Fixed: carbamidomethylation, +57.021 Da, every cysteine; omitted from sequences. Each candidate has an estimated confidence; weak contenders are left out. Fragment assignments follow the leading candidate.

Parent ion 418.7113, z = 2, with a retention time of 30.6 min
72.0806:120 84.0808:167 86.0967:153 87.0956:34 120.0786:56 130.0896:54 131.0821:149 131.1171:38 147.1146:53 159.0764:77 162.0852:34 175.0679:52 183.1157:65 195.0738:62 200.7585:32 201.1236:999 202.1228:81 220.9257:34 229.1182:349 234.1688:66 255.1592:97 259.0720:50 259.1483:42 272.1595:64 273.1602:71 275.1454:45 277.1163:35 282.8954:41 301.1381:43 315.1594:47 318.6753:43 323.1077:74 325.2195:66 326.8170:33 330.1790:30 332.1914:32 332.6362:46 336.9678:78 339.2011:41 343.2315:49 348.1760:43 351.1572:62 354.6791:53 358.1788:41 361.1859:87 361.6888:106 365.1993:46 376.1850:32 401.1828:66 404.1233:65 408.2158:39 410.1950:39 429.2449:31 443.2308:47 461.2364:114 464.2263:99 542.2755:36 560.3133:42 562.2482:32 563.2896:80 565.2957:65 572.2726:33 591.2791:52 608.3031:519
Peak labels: 147.1146 -> y1 +K, 332.1914 -> y3 +GQ, 461.2364 -> y4 +E, 608.3031 -> y5 +F, 229.1182 -> b2 +DL, 376.1850 -> b3 +F, 562.2482 -> b5 +EG, 443.2308 -> y4-H2O, 591.2791 -> y5-NH3, 358.1788 -> b3-H2O, 201.1236 -> a2, 410.1950 -> precursor-NH3++, 277.1163 -> int FE, 84.0808 -> imm. K-NH3, 86.0967 -> imm. L/I, 120.0786 -> imm. F
Suggested sequence: DLFEGQK (98%)
Precursor error: +0.6 ppm; Matched intensity: 49%; Bonds covered: 5 of 6; Taxon: Haloferax mediterranei; Neutral mass: 835.408 Da

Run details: Organism(s): Haloferax mediterranei ATCC 33500. Conditions of this sample: strain: R-4 (ATCC 33500); material: membrane fraction (detergent micelles); genotype: wild type; treatment: anaerobic with 50 mM nitrate (denitrifying); time: 6 days anaerobic incubation; medium: 20% salt water with 0.5% yeast extract; extract: Triton X-100 solubilised membrane proteins; method: reversed-phase peptide LC, positive ESI QTOF, Auto MS/MS. Digestion enzyme: trypsin. Fragmentation was done with CID.